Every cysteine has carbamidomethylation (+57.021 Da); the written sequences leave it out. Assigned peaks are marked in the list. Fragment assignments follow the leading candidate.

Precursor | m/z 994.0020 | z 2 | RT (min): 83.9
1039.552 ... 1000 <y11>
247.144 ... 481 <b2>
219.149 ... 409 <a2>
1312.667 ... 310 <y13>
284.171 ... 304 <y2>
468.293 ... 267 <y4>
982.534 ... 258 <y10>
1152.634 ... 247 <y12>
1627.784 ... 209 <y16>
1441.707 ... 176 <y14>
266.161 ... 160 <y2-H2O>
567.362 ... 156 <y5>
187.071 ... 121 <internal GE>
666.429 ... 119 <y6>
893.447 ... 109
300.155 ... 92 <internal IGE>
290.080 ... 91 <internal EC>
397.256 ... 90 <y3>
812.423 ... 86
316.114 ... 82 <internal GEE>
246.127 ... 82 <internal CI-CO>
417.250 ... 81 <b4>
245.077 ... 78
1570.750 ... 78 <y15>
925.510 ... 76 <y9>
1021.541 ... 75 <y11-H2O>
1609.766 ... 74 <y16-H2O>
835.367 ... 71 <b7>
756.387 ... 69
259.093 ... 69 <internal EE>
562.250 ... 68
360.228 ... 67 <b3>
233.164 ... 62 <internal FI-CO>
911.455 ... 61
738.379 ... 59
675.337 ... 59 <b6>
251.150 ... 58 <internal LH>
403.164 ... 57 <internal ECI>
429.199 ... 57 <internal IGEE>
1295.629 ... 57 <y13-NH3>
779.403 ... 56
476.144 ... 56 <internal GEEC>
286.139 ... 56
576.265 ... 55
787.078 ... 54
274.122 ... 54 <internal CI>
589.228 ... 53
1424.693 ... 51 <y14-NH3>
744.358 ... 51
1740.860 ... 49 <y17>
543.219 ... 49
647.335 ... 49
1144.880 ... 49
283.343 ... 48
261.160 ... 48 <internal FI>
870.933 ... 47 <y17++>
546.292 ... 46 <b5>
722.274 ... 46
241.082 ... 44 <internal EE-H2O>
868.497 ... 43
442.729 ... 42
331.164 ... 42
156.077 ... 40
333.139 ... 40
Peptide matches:
1. VFIGEECIGGGSDVVALHK 0.99
Elemental formula: C87H139N23O28S
Monoisotopic mass: 1985.9881 Da
Precursor mass error: +0.7 ppm
Intensity explained: 82%
Cleavages seen: 14 of 18
Neutral mass: 1985.989 Da

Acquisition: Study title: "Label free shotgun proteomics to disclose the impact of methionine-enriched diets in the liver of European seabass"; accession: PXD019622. The sample was sourced from Dicentrarchus labrax. Experimental condition: material: liver; time: 85 days of feeding. Digested with trypsin. Run on Q Exactive.